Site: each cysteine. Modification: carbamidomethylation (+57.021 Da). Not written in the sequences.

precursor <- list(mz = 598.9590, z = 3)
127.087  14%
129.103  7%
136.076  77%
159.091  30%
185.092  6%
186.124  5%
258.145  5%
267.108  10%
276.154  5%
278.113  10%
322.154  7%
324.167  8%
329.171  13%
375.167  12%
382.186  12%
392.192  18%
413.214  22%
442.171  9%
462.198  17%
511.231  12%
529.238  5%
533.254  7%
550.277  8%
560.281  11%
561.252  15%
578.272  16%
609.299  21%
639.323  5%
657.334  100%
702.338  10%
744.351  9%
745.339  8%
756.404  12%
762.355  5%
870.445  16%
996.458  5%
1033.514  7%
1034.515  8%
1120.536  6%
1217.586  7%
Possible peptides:
- [Carbamyl]-KGYWPSYNVPFHEK (almost certain, 99%)
PTMs: carbamylation on the N-terminus; Calculated mass: 1793.8526 Da; Bond coverage: 10 of 13; Source protein: Phospholipase B-like 1 (PLBD1, Q6P4A8); Position in protein: 395-408; Observed mass: 1793.855 Da; Order taken from the database: K1-Y3, E13-K14
Ions assigned:
m/z 129.10: y1-H2O
m/z 136.08: imm Y
m/z 159.09: imm W
m/z 185.09: internal PS
m/z 258.15: y2-H2O
m/z 267.11: internal HE
m/z 276.15: y2
m/z 278.11: internal YN
m/z 329.17: y5(2+)
m/z 375.17: b3-NH3
m/z 382.19: internal PFH
m/z 392.19: b3
m/z 413.21: y3
m/z 462.20: internal PSYN
m/z 511.23: b8-H2O(2+)
m/z 550.28: a4
m/z 560.28: y4
m/z 578.27: b4
m/z 609.30: y10(2+)
m/z 639.32: y5-H2O
m/z 657.33: y5
m/z 702.34: y11(2+)
m/z 744.35: b6-H2O
m/z 756.40: y6
m/z 762.36: b6
m/z 870.45: y7
m/z 1033.51: y8
m/z 1034.52: y8 iso1
m/z 1120.54: y9
m/z 1217.59: y10

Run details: The sample material stems from Homo sapiens. Sample conditions: strain: LoVo. The peptides come from proteins digested with trypsin. Ions fragmented via HCD.